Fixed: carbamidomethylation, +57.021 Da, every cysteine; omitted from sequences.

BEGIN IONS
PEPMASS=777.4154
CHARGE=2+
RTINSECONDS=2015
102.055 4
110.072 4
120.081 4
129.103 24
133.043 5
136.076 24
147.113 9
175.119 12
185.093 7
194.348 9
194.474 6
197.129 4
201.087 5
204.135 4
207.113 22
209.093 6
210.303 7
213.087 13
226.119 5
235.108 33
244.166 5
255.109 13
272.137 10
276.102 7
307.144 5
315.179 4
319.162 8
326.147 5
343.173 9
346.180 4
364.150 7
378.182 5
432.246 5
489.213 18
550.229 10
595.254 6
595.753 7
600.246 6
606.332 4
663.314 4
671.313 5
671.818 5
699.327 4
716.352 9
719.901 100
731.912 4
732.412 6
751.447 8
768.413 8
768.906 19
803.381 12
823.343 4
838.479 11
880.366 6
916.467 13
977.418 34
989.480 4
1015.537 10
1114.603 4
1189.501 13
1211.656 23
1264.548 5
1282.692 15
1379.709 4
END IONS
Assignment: DRAPVVLSPQCVGR
Reliability: 99%
Theoretical neutral mass: 1552.8144 Da | Cleavages seen: 9 of 13 | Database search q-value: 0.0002 | Source protein: Ras GTPase-activating protein-binding protein 1-like (LOC116297612, A0A6P8I1S4) | Precursor neutral mass: 1552.816 Da | Stretches of unproven order: P9-G13
Peaks accounted for:
ion	m/z
y1	175.119
y6	716.352
y7	803.381
y8	916.467
y9	1015.537
y10	1114.603
y11	1211.656
y11(2+)	606.332
y12	1282.692
y13(2+)	719.901
b2	272.137
b3	343.173
b7	751.447
b8	838.479
b13	1379.709
y6-NH3	699.327
b2-NH3	255.109
b3-NH3	326.147
a3	315.179
p-H2O(2+)	768.413
p-NH3(2+)	768.906
int SP	185.093
int PV	197.129
int PQ	226.119
imm. C(cam)	133.043

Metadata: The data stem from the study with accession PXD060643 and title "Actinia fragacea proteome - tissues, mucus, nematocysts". The analysed material came from Actinia fragacea. The sample: extract: SDT buffer protein extract, trypsin digest. Protein digestion was performed with trypsin. Acquisition: HCD on Q Exactive HF.